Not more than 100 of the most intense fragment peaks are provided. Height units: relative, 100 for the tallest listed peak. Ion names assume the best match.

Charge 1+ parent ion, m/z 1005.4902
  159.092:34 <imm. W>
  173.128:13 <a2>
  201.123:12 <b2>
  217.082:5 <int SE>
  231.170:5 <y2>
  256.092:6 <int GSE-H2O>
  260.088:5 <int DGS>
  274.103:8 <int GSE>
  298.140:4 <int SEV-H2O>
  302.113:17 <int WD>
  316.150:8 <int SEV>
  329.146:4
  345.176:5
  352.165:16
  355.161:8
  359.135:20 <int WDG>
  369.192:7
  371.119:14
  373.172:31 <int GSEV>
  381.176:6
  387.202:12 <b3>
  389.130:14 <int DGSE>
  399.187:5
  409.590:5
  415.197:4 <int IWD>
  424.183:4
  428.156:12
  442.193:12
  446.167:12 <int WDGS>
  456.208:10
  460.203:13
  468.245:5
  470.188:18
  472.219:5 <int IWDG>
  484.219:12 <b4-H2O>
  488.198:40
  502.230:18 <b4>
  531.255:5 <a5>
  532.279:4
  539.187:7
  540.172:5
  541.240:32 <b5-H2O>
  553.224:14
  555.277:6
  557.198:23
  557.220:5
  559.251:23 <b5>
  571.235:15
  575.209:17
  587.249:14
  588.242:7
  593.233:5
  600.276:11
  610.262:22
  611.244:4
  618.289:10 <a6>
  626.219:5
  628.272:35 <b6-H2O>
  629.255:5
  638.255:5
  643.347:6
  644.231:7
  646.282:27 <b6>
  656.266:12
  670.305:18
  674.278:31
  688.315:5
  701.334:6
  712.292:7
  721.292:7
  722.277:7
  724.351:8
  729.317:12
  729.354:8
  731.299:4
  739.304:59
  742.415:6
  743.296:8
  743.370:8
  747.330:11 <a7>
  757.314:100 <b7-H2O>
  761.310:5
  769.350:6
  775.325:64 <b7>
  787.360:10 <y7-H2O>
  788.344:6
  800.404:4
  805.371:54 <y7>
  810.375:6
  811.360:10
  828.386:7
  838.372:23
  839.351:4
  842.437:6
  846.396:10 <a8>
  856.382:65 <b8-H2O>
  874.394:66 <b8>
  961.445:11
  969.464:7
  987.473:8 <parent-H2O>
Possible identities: {"SIWDGSEVL": "99%"}
Molecular formula: C45H68N10O16 | Monoisotopic mass: 1004.4815 Da | Explained intensity: 53% | Bond coverage: 7 of 8 | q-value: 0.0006 | Protein: Protein PAT1 homolog 1 (PATL1, Q86TB9) | Species: Homo sapiens | Precursor neutral mass: 1004.483 Da

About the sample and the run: The study covers Homo sapiens and Human immunodeficiency virus 1. The sample: strain: CD4.221-C*12:02; material: B lymphoblastoid cells; treatment: HIV-1 NL4-3 PolV472A infection; genotype: virus Pol V472A mutant; time: 3 days post infection; extract: HLA class I peptides (W6/32 immunoprecipitation); fraction: odd fraction pool. Peptides analyzed as is, no protease digest. Instrument of acquisition: Q Exactive HF.